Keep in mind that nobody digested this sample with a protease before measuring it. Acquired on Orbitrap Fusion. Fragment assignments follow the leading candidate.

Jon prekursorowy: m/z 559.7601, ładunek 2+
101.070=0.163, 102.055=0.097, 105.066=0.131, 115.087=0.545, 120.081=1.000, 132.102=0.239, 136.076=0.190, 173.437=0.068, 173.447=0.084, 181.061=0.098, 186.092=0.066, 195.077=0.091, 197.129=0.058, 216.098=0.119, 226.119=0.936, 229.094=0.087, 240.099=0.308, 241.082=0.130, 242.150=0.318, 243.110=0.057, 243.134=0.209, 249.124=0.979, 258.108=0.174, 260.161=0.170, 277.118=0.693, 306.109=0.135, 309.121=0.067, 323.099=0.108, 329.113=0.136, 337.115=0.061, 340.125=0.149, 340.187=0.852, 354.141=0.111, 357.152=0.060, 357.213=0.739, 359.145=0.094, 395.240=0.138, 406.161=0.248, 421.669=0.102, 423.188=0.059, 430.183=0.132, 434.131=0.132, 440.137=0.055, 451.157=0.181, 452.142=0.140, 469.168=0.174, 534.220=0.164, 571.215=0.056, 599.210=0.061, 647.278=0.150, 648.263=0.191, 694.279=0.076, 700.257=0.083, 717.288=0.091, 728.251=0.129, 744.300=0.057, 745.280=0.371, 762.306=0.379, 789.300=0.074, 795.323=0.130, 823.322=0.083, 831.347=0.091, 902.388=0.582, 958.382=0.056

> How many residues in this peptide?
9 amino acid residues.

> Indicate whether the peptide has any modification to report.
The answer is no.

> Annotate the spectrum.
132.102 y1+ +I, 260.161 y2+ +Q, 357.213 y3+ +P, 277.118 b2+ +FE, 406.161 b3+ +E, 534.220 b4+ +Q, 648.263 b5+ +N, 762.306 b6+ +N, 242.150 y2-H2O+, 243.134 y2-NH3+, 340.187 y3-NH3+, 744.300 b6-H2O+, 745.280 b6-NH3+, 249.124 a2+, 226.119 internal PQ, 229.094 internal NN, 240.099 internal EQ-H2O, 243.110 internal QN, 258.108 internal EQ, 357.152 internal QNN, 101.070 Q immonium, 102.055 E immonium, 120.081 F immonium

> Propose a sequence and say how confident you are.
FEEQNNPQI (firm, 99%)

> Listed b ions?
b2, b3, b4, b5 and b6.

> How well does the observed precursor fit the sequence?
m/z calculated: 559.7593. Resulting error: +1.5 ppm.

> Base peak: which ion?
The annotation at m/z 120.081 is F immonium, which stands for the immonium ion of phenylalanine.